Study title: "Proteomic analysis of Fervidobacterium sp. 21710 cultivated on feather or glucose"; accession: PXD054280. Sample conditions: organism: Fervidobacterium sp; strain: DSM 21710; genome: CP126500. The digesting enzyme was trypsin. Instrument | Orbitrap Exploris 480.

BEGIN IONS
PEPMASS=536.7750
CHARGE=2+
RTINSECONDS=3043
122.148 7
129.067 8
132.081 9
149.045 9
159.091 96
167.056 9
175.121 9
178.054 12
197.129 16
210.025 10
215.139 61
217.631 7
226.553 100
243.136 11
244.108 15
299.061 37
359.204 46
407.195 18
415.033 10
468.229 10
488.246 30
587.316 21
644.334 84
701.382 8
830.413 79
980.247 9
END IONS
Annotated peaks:
- 175.121: y1 +R
- 359.204: y3 +PS
- 488.246: y4 +E
- 587.316: y5 +V
- 644.334: y6 +G
- 830.413: y7 +W
- 243.136: b2 +EI
- 407.195: y7-17(2+)
- 468.229: b4-18
- 215.139: a2
- 244.108: internal WG
- 159.091: Imm-W
Proposed sequence: EIWGVEPSR - 99%
Mods: none | Elemental formula: C48H73N13O15 | Share of listed intensity explained: 66%